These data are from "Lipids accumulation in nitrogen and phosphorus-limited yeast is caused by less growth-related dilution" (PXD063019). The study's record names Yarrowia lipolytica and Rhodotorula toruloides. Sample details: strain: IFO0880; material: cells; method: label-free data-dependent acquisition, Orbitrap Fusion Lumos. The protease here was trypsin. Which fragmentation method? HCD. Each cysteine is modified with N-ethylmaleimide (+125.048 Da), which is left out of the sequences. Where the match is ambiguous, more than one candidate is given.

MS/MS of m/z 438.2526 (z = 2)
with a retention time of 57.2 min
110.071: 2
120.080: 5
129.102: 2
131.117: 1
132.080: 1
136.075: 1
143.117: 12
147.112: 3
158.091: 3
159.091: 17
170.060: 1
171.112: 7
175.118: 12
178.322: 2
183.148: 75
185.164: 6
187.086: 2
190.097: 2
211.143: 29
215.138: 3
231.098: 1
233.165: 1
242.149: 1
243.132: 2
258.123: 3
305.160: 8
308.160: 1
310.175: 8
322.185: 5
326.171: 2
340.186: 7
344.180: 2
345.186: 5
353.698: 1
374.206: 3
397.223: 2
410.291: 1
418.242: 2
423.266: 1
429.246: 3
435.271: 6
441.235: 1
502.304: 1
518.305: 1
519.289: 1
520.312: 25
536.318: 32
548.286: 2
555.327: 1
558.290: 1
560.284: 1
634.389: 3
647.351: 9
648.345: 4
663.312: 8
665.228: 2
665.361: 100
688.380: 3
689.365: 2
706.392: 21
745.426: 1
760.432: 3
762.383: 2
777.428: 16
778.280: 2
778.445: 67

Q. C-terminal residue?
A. Arginine, symbol R.

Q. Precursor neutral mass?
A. Using (m/z − 1.00728) × 2, the mass is 874.491 Da.

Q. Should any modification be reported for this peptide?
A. Modifications to report: none.

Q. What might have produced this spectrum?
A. PLETLFR - 99%

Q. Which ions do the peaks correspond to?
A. 665.361 (y5); 183.148 (a2); 778.445 (y6); 536.318 (y4); 211.143 (b2); 175.118 (y1); 647.351 (y5-18); 305.160 (y2-17); 340.186 (b3); 435.271 (y3); 322.185 (y2); 120.080 (imm F); 760.432 (y6-18); 158.091 (y1-17); 215.138 (internal TL); 429.246 (precursor-18(2+)); 418.242 (y3-17); 243.132 (internal LE); 326.171 (internal LET-18); 344.180 (internal LET); 441.235 (b4); 519.289 (y4-17); 231.098 (internal ET); 518.305 (y4-18)

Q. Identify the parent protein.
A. Proteophosphoglycan ppg4 (FGENESH: predicted gene_1.740, A0A0K3C5E0, Rhodotorula toruloides), residues 356 to 362; it is shared, with other genes numbering 1.